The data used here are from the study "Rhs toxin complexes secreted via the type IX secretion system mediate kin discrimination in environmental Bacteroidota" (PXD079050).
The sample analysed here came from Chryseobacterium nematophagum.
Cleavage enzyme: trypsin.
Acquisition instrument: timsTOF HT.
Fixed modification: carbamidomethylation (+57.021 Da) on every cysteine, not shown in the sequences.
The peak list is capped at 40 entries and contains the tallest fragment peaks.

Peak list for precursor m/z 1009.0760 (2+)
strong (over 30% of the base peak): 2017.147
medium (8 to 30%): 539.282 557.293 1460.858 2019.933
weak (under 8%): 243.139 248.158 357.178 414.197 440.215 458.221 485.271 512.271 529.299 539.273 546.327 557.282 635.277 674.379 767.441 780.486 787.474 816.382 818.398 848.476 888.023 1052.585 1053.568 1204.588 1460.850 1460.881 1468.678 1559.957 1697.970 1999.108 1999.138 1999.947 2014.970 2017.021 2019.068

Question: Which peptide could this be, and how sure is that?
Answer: IENTVPLVVQHLQNIATK
Reliability: 99%

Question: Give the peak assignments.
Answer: {"y2": 248.158, "b3": 357.178, "b4-H2O": 440.215, "b4": 458.221, "y5-NH3": 529.299, "b5-H2O": 539.282, "y5": 546.327, "b5": 557.293, "y6": 674.379, "b7": 767.441, "y7": 787.474, "b8-H2O": 848.476, "y16++": 888.023, "y9": 1052.585, "y13": 1460.858, "y14": 1559.957, "parent": 2017.147}

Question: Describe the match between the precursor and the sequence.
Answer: Computed m/z 1009.0757, giving +0.3 ppm error.

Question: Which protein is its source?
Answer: Uncharacterized protein (D1632_12245, A0A3M7L6N4), residues 40 to 57.